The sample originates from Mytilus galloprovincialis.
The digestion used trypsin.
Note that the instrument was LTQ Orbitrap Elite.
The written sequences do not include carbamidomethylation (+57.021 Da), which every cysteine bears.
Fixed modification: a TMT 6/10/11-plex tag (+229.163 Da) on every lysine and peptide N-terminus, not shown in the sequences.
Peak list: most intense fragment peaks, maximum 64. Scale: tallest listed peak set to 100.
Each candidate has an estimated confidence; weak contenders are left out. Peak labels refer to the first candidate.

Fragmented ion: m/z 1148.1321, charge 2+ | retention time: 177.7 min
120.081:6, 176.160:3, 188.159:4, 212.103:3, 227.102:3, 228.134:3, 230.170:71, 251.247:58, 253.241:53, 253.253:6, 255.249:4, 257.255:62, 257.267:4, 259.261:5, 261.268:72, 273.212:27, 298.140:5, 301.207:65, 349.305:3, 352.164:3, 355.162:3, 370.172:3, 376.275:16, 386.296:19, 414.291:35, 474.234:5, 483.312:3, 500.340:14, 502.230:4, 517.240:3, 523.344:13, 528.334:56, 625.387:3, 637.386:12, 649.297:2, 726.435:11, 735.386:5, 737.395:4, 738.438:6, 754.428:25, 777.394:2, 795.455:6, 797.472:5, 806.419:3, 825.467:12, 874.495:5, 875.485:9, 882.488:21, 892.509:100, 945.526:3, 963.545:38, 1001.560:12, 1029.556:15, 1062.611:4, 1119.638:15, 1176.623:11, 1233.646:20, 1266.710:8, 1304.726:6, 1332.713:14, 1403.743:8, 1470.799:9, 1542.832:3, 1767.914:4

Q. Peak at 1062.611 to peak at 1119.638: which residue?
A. A difference of 57.027 is observed; it matches glycine (G), residue mass 57.021.

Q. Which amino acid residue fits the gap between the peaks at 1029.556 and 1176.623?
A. Gap of 147.067 observed, consistent with residue mass 147.068 for phenylalanine (F).

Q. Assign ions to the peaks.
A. 120.08 imm F, 212.10 NP internal, 227.10 PE internal, 228.13 IN internal, 230.17 intact tag, 273.21 a1, 298.14 PEA internal, 301.21 b1, 352.16 GFF internal, 355.16 PEAG internal, 370.17 PGTN internal, 376.28 y1, 386.30 a2, 414.29 b2, 500.34 a3, 502.23 PEAGF internal, 517.24 PGTNF internal, 523.34 y2, 528.33 b3, 625.39 b4, 637.39 y3, 649.30 PEAGFF internal, 726.44 a5, 737.40 b5-NH3, 738.44 y4, 754.43 b5, 795.46 y5, 797.47 a6, 825.47 b6, 874.50 y6-H2O, 875.49 y6-NH3, 882.49 b7, 892.51 y6, 945.53 y7-H2O, 963.55 y7, 1001.56 a8, 1029.56 b8, 1062.61 y8, 1119.64 y9, 1176.62 b9, 1233.65 b10, 1266.71 y10, 1304.73 a11, 1332.71 b11, 1403.74 b12, 1470.80 y12, 1767.91 y15

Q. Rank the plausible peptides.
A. AINPEAGFFGVAPGTNFK
Probability correct: 99%

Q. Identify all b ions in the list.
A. b1, b2, b3, b4, b5, b6, b7, b8, b9, b10, b11 and b12.

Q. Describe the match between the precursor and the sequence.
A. Error +1.4 ppm vs. calculated m/z 1148.1305.

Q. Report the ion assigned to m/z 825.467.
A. That peak, m/z 825.467, is b6: the first 6 residues (AINPEA), charge 1+.